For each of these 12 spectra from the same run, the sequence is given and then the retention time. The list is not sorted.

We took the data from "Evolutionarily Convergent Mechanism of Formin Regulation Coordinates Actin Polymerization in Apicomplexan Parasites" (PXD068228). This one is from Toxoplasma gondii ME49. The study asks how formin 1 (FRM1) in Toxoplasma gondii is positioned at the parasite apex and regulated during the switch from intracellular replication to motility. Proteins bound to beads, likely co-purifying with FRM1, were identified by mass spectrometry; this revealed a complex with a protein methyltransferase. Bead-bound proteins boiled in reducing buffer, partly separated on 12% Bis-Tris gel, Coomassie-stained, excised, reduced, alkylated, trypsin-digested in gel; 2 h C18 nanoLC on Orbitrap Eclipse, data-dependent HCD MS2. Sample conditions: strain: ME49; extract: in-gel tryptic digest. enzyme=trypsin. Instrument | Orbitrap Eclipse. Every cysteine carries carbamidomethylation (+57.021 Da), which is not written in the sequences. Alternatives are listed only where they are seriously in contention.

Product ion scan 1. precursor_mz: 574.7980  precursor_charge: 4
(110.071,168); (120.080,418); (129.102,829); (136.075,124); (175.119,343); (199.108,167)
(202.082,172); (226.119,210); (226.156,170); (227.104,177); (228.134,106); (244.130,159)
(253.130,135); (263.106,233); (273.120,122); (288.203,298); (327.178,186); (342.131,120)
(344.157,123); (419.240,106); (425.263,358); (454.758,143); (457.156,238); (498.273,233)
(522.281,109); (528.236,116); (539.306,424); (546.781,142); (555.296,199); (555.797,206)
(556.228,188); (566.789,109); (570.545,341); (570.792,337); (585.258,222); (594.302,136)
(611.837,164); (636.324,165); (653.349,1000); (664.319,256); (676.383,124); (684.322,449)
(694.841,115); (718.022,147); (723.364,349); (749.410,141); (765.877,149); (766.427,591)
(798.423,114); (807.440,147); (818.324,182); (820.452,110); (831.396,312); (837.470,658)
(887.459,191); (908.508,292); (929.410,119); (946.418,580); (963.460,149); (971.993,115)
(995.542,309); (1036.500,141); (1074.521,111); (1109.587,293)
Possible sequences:
- KPEDDVFDKINSAALNNHLR (0.99)
Peak assignments: y1 +R 175.119, y2 +L 288.203, y3 +H 425.263, y4 +N 539.306, y5 +N 653.349, y5++ 327.178, y6 +L 766.427, y7 +A 837.470, y7++ 419.240, y8 +A 908.508, y8++ 454.758, y9 +S 995.542, y9++ 498.273, y10 +N 1109.587, y10++ 555.296, y11++ +I 611.837, y19+++ 723.364, b2 +KP 226.156, b5 +EDD 585.258, b6 +V 684.322, b7 +F 831.396, b8 +D 946.418, b9 +K 1074.521, b10++ +I 594.302, b12++ +NS 694.841, b14++ +AA 765.877, y4-NH3 522.281, y5-NH3 636.324, y6-NH3 749.410, y10-NH3++ 546.781, y14-NH3++ 798.423, b4-NH3++ 227.104, parent-NH3++++ 570.545, NS internal 202.082, IN internal 228.134, DK internal 244.130, NSA internal 273.120, PED internal 342.131, NSAA internal 344.157, PEDD internal 457.156, PEDDV internal 556.228, immonium H 110.071, immonium F 120.080, y10++ 13C 555.797, parent-NH3++++ 13C 570.792
Eluted at 64.7 min

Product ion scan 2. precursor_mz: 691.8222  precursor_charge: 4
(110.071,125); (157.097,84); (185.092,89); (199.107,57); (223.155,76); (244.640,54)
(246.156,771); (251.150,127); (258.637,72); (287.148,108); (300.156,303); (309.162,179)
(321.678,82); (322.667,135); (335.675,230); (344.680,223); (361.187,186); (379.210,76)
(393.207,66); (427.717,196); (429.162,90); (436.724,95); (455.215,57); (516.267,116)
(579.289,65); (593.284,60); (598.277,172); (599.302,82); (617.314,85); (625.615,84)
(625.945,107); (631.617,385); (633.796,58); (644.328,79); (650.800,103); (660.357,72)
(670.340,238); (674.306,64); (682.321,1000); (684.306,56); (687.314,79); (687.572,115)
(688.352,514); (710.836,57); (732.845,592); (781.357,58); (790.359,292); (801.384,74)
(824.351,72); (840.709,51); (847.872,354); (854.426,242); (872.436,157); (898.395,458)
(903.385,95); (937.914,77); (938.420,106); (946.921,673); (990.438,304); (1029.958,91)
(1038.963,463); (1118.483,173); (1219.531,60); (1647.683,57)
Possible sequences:
- HLQHTAPSPTDDTPAPEREHADDAR (0.99)
Peak assignments: y2 +AR 246.156, y3 +D 361.187, y6 +HAD 684.306, y10++ 598.277, y11++ +A 633.796, y12++ +P 682.321, y12+++ 455.215, y13++ +T 732.845, y14++ +D 790.359, y15++ +D 847.872, y16++ +T 898.395, y17++ +P 946.921, y17+++ 631.617, y18++ +S 990.438, y19++ +P 1038.963, b2 +HL 251.150, b3 +Q 379.210, b4 +H 516.267, b4++ 258.637, b5 +T 617.314, b5++ 309.162, b6 +A 688.352, b6++ 344.680, b7++ +P 393.207, b8 +S 872.436, b8++ 436.724, b11++ +PTD 593.284, b12++ +D 650.800, y14-H2O++ 781.357, y17-H2O++ 937.914, y19-H2O++ 1029.958, b5-H2O 599.302, b5-H2O++ 300.156, b6-H2O 670.340, b6-H2O++ 335.675, b8-H2O 854.426, b8-H2O++ 427.717, a2 223.155, a6 660.357, parent-H2O++++ 687.314, parent-NH3++++ 687.572, PS-CO internal 157.097, PS internal 185.092, PT internal 199.107, PTDD internal 429.162, immonium H 110.071, y17-H2O++ 13C 938.420
Eluted at 17.4 min

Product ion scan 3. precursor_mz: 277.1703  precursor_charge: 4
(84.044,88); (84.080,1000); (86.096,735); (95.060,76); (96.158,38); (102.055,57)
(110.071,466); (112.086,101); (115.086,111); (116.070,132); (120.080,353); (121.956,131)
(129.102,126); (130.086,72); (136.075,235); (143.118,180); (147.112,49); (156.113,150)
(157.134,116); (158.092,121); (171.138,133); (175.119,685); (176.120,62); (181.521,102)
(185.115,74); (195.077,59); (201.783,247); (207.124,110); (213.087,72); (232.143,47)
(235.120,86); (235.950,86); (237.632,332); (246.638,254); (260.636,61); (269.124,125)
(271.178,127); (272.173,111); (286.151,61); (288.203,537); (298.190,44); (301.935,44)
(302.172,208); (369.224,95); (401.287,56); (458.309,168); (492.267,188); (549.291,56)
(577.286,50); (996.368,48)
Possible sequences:
- KERPHGILR (0.99)
Peak assignments: y1 +R 175.119, y2 +L 288.203, y3 +I 401.287, y4 +G 458.309, y5++ +H 298.190, y1-NH3 158.092, y2-NH3 271.178, parent+++ 369.224, immonium E-H2O 84.044, immonium K-NH3 84.080, immonium L/I 86.096, immonium E 102.055, immonium H 110.071, immonium R-NH3 112.086, y1 13C 176.120
Eluted at 12.3 min

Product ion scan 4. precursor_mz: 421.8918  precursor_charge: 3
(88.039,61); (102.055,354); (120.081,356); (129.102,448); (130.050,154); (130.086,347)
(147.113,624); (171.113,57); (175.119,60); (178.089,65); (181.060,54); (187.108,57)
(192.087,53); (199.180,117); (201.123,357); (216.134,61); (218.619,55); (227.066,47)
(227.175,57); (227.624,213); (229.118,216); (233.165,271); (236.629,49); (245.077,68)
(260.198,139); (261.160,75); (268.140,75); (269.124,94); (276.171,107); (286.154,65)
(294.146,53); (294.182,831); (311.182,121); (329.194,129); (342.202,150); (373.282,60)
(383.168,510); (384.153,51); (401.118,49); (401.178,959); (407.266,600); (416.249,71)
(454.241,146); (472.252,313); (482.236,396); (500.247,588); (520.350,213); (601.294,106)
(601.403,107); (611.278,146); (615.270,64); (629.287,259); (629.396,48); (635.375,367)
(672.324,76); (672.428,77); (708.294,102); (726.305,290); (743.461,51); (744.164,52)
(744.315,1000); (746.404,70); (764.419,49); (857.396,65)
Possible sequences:
- ERDVEDILFK (0.99)
Peak assignments: y1 +K 147.113, y2 +F 294.182, y3 +L 407.266, y4 +I 520.350, y5 +D 635.375, y6 +E 764.419, b2 +ER 286.154, b3 +D 401.178, b4 +V 500.247, b5 +E 629.287, b6 +D 744.315, b7 +I 857.396, y1-H2O 129.102, y1-NH3 130.086, y2-H2O 276.171, y6-H2O 746.404, b2-H2O 268.140, b2-NH3 269.124, b3-H2O 383.168, b3-NH3 384.153, b3-H2O++ 192.087, b4-H2O 482.236, b5-H2O 611.278, b6-H2O 726.305, a1 102.055, a4 472.252, a5 601.294, IL-CO internal 199.180, VE-CO internal 201.123, ED-H2O internal 227.066, IL internal 227.175, VE internal 229.118, LF-CO internal 233.165, ED internal 245.077, LF internal 261.160, DIL internal 342.202, immonium D 88.039, immonium F 120.081
Eluted at 63.1 min

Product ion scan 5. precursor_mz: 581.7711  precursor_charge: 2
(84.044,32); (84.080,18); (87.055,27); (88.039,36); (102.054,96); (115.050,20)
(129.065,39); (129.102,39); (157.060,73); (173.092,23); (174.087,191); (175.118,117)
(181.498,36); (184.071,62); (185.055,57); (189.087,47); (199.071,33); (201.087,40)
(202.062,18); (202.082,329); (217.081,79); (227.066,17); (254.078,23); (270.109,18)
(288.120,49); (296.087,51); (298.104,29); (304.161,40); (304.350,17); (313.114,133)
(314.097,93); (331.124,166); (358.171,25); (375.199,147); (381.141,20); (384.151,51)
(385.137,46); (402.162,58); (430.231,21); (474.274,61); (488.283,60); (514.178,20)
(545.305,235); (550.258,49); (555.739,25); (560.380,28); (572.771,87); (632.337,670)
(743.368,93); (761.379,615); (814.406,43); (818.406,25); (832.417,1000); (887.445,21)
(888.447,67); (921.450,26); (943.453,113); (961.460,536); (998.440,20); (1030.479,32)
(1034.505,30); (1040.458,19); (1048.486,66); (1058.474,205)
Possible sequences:
- NSEAESGIAER (0.99)
Peak assignments: y1 +R 175.118, y2 +E 304.161, y3 +A 375.199, y4 +I 488.283, y5 +G 545.305, y6 +S 632.337, y7 +E 761.379, y8 +A 832.417, y9 +E 961.460, y10 +S 1048.486, b2 +NS 202.082, b3 +E 331.124, b4 +A 402.162, y3-NH3 358.171, y7-H2O 743.368, y8-H2O 814.406, y9-H2O 943.453, y10-H2O 1030.479, b2-H2O 184.071, b2-NH3 185.055, b3-H2O 313.114, b3-NH3 314.097, b4-H2O 384.151, b4-NH3 385.137, b5-NH3 514.178, a1 87.055, a2 174.087, parent-H2O++ 572.771, EA-CO internal 173.092, SE-CO internal 189.087, SE-H2O internal 199.071, EA internal 201.087, SE internal 217.081, SEA-H2O internal 270.109, SEA internal 288.120, immonium E-H2O 84.044, immonium E 102.054
Eluted at 14.4 min

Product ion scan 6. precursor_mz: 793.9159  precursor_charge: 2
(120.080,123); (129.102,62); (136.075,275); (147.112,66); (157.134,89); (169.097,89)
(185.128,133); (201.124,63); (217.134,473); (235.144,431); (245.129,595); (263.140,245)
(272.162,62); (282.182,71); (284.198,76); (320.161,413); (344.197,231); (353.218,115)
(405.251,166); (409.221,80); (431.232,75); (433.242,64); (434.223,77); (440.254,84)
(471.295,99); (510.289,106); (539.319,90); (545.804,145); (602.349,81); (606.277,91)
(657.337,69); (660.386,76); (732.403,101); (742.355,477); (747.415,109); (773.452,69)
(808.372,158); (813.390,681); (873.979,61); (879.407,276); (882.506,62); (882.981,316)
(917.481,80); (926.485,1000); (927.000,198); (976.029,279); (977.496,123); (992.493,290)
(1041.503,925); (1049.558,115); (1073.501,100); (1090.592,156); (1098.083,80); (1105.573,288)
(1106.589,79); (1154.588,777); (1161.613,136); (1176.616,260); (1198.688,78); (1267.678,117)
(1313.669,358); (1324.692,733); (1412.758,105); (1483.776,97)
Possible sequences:
- YVGLLDIAGFESFR (0.99)
Peak assignments: y3 +SFR 409.221, y6 +GFE 742.355, y7 +A 813.390, y8 +I 926.485, y9 +D 1041.503, y10 +L 1154.588, y11 +L 1267.678, y12 +G 1324.692, b2 +YV 263.140, b3 +G 320.161, b4 +L 433.242, b2-H2O 245.129, a2 235.144, a4 405.251, GLL internal 284.198, immonium F 120.080, immonium Y 136.075
Probable second peptide in the scan: LAPFVSPALAVHALLATTGDESAK [z=3] - y1 147.112, b2 185.128, b3 282.182, y4 434.223, y6 606.277, y8 808.372, y9 879.407, y10 992.493, y11 1105.573, y12 1176.616, y13 1313.669, y15 1483.776
Eluted at 110.7 min

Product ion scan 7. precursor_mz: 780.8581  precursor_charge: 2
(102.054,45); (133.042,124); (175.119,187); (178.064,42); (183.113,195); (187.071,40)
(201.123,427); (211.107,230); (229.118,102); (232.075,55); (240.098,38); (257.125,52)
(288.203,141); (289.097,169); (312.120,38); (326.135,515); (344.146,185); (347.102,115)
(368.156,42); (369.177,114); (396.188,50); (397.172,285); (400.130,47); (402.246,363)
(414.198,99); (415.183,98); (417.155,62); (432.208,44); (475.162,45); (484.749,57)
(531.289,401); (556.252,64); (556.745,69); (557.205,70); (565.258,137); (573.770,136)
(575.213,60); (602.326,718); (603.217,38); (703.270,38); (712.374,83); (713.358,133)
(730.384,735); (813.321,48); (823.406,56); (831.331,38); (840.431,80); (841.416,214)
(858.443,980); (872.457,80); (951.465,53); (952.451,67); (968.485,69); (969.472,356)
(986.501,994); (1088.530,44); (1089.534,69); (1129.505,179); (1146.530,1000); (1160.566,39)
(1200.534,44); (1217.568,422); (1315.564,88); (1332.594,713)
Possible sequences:
- EVDACQQQAENLR (0.99)
Peak assignments: y1 +R 175.119, y2 +L 288.203, y3 +N 402.246, y4 +E 531.289, y5 +A 602.326, y6 +Q 730.384, y7 +Q 858.443, y8 +Q 986.501, y9 +C 1146.530, y9++ 573.770, y10 +A 1217.568, y11 +D 1332.594, b2 +EV 229.118, b3 +D 344.146, b4 +A 415.183, b5 +C 575.213, b6 +Q 703.270, b7 +Q 831.331, y6-H2O 712.374, y6-NH3 713.358, y7-H2O 840.431, y7-NH3 841.416, y8-H2O 968.485, y8-NH3 969.472, y8-H2O++ 484.749, y9-NH3 1129.505, y9-NH3++ 565.258, y10-NH3 1200.534, y11-NH3 1315.564, b2-H2O 211.107, b3-H2O 326.135, b4-H2O 397.172, b5-H2O 557.205, b7-H2O 813.321, a1 102.054, a2 201.123, DA internal 187.071, AC internal 232.075, QQ internal 257.125, CQ internal 289.097, DAC internal 347.102, CQQ internal 417.155, DACQ internal 475.162, immonium C(cam) 133.042
Eluted at 25.8 min

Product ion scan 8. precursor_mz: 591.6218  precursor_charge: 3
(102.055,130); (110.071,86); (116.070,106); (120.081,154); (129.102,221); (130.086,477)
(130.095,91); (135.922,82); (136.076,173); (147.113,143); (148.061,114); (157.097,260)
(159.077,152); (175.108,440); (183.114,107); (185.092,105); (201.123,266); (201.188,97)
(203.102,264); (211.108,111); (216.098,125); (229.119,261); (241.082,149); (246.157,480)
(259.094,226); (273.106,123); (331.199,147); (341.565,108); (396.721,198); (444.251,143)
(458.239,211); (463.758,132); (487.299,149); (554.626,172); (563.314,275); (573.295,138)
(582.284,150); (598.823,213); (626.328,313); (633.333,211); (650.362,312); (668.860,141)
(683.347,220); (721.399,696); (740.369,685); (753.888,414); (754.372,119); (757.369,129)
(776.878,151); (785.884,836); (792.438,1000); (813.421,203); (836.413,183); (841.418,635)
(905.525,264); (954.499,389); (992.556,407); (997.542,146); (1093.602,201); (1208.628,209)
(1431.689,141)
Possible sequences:
- TTGGTM[+15.9949]DTSLAAYRPSK (0.99)
Peak assignments: y1 +K 147.113, y3 +PS 331.199, y4 +R 487.299, y5 +Y 650.362, y6 +A 721.399, y7 +A 792.438, y7++ 396.721, y8 +L 905.525, y9 +S 992.556, y10 +T 1093.602, y11 +D 1208.628, y14++ +GTM[+15.9949] 757.369, y15++ +G 785.884, y16++ +T 836.413, b2 +TT 203.102, y1-H2O 129.102, y1-NH3 130.086, y3-H2O++ 157.097, y5-NH3 633.333, y15-H2O++ 776.878, b2-H2O 185.092, a2 175.108, TG internal 159.077, SL-H2O internal 183.114, SL internal 201.123, TGG internal 216.098, immonium Y 136.076
Eluted at 29.7 min

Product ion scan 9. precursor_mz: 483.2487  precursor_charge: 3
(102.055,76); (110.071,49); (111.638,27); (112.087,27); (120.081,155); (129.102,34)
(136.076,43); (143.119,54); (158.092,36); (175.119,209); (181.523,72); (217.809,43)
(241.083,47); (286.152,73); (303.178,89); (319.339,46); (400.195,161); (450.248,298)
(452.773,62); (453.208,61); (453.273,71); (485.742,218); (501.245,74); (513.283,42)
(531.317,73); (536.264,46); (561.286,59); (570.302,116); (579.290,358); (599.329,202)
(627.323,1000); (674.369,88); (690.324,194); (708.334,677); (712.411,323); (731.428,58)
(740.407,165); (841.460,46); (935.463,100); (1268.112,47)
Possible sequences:
- RNELGGIEEFQR (0.99)
Peak assignments: y1 +R 175.119, y2 +Q 303.178, y3 +F 450.248, y4 +E 579.290, y5 +E 708.334, y8 +GGI 935.463, b3 +RNE 400.195, b4 +L 513.283, b5 +G 570.302, b6 +G 627.323, b7 +I 740.407, y1-NH3 158.092, y2-NH3 286.152, y5-H2O 690.324, a6 599.329, a7 712.411, immonium E 102.055, immonium R-NH3 112.087, immonium F 120.081
Eluted at 45.9 min

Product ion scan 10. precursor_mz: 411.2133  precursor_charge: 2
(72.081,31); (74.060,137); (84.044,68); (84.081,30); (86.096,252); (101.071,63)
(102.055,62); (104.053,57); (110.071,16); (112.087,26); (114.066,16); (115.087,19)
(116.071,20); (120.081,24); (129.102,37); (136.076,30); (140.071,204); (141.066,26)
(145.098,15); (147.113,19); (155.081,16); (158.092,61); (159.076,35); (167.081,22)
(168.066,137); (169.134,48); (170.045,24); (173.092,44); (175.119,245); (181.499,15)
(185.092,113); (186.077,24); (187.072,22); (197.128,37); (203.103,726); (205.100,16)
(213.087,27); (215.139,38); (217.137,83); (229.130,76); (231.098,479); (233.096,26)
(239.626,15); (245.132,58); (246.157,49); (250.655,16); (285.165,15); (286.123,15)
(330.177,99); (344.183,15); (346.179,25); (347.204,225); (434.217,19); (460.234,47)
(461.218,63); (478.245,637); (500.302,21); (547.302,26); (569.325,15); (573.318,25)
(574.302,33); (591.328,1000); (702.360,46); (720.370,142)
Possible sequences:
- TEIMTAR (0.99)
Peak assignments: y1 +R 175.119, y2 +A 246.157, y3 +T 347.204, y4 +M 478.245, y4++ 239.626, y5 +I 591.328, y6 +E 720.370, b2 +TE 231.098, b3 +I 344.183, y1-NH3 158.092, y2-NH3 229.130, y3-NH3 330.177, y4-H2O 460.234, y4-NH3 461.218, y5-H2O 573.318, y5-NH3 574.302, y6-H2O 702.360, b2-H2O 213.087, a1 74.060, a2 203.103, TA-CO internal 145.098, TA-H2O internal 155.081, TA internal 173.092, MT-CO internal 205.100, IM-CO internal 217.137, MT internal 233.096, IM internal 245.132, IMT internal 346.179, immonium E-H2O 84.044, immonium L/I 86.096, immonium E 102.055, immonium M 104.053, immonium R-NH3 112.087
Eluted at 16.8 min

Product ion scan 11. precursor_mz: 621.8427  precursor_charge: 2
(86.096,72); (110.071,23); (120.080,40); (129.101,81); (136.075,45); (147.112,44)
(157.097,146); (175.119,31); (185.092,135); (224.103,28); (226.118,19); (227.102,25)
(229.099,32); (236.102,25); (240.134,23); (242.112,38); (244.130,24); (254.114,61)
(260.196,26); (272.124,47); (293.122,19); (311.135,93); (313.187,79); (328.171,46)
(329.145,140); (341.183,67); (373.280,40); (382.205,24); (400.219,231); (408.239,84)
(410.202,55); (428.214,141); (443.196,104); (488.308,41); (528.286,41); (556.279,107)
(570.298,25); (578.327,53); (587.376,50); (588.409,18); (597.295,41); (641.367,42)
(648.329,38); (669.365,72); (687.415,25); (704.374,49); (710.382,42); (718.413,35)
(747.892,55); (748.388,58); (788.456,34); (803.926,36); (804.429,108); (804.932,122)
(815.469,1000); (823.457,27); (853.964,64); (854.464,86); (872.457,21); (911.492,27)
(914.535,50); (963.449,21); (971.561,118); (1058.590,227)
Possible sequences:
- SPSGVPMVDLLK (0.99)
Peak assignments: y1 +K 147.112, y2 +L 260.196, y3 +L 373.280, y4 +D 488.308, y5 +V 587.376, y6 +M 718.413, y7 +P 815.469, y7++ 408.239, y8 +V 914.535, y9 +G 971.561, y10 +S 1058.590, y11++ +P 578.327, b2 +SP 185.092, b3 +S 272.124, b4 +G 329.145, b5 +V 428.214, y1-H2O 129.101, b3-H2O 254.114, b4-H2O 311.135, b5-H2O 410.202, a2 157.097, a3 244.130, a5 400.219, PSG-H2O internal 224.103, PM internal 229.099, PSG internal 242.112, VPM internal 328.171, PSGV internal 341.183, PMVD internal 443.196, PMVDL internal 556.279, PMVDLL internal 669.365, immonium L/I 86.096
Eluted at 80.4 min

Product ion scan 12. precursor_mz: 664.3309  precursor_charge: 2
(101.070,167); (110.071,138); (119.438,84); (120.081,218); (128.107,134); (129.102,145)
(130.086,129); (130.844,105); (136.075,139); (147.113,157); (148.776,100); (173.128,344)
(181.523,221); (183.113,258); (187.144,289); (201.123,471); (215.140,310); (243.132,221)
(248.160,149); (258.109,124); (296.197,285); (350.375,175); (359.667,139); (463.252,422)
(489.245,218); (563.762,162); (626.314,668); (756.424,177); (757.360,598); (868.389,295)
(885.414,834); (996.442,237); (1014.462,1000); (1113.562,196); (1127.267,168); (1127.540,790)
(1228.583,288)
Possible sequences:
- VTLEQMYSGATK (0.99)
Peak assignments: y1 +K 147.113, y2 +T 248.160, y5 +SGA 463.252, y6 +Y 626.314, y7 +M 757.360, y8 +Q 885.414, y9 +E 1014.462, y10 +L 1127.540, y11 +T 1228.583, b2 +VT 201.123, y1-H2O 129.102, y1-NH3 130.086, y8-NH3 868.389, y9-H2O 996.442, b2-H2O 183.113, b3-H2O 296.197, a2 173.128, TL-CO internal 187.144, TL internal 215.140, LE internal 243.132, EQ internal 258.109, immonium Q 101.070, immonium Y 136.075
Eluted at 58.0 min